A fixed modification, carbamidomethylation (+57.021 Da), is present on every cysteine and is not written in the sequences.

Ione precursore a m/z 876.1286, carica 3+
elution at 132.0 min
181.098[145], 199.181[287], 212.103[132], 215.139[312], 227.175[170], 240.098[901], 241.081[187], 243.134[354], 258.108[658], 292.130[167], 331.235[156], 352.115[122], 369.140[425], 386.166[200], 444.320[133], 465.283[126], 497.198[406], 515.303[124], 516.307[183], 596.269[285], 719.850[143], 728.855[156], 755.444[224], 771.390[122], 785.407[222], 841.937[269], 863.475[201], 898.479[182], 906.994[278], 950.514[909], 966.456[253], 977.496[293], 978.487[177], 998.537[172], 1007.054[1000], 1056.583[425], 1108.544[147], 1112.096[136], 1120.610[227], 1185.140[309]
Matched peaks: {"y3 +LAK": 331.235, "y4 +L": 444.320, "y14^2": 755.444, "y16^2 +TD": 863.475, "y17^2 +S": 906.994, "y18^2 +S": 950.514, "y19^2 +L": 1007.054, "y20^2 +V": 1056.583, "y21^2 +Q": 1120.610, "y22^2 +E": 1185.140, "b2 +EQ": 258.108, "y17-17^2": 898.479, "y19-17^2": 998.537, "y21-17^2": 1112.096, "b2-18": 240.098, "b2-17": 241.081, "b3-18": 369.140, "b4-18": 497.198, "b5-18": 596.269, "int. LL-28": 199.181, "int. LL": 227.175, "int. QEQ": 386.166}
Candidates:
- EQEQVLSSTDTGRDIVTVSHLLAK (confidence 90%)
Modified residues: none
Chemical formula: C111H188N32O41
Calculated mass: 2625.3610 Da
Precursor mass error: +1.1 ppm
Bond coverage: 10 of 23
From protein: Spectrin beta chain (unc-70, E0AHA7)
Location: 715-738
Stretches of unproven order: E1-Q2, T9-D10, T11-H20, L22-K24

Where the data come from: Species in the dataset: Caenorhabditis elegans and Homo sapiens. Proteolytic enzyme: trypsin. The instrument in this experiment was Q Exactive HF; ions were fragmented by HCD.